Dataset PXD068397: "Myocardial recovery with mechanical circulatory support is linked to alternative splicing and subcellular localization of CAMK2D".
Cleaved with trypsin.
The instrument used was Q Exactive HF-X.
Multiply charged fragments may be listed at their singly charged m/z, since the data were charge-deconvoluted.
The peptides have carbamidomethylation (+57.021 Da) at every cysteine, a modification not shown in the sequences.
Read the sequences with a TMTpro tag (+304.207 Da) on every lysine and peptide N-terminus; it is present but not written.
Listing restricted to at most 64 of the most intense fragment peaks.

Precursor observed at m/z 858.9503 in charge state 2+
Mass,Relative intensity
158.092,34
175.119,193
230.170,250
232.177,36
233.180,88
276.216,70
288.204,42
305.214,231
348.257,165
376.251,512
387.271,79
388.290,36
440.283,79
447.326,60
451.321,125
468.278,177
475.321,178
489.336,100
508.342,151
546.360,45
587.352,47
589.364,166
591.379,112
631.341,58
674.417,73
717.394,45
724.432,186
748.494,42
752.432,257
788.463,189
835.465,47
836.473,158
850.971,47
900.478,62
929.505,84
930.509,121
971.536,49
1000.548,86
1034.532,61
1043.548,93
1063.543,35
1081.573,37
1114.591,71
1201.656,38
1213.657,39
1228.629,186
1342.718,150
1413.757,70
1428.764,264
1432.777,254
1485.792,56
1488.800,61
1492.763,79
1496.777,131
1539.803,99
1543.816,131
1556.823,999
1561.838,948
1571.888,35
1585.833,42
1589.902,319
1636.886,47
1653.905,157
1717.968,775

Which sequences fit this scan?
1. AVNYM[Oxidation]YM[Oxidation]GK (99%)

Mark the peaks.
376.251 = b1; 752.432 = b4; 305.214 = whole tag; 724.432 = a4; 475.321 = b2; 589.364 = b3; 348.257 = a1; 508.342 = y2; 451.321 = y1; 591.379 = y3-CH4SO; 447.326 = a2; 835.465 = b5-CH4SO

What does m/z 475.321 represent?
m/z 475.321 represents b2, namely the first 2 residues (AV), charge 1+.

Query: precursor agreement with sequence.
Taking 858.9509 as the calculated m/z, the error equals -0.7 ppm.

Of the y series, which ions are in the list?
y1 and y2.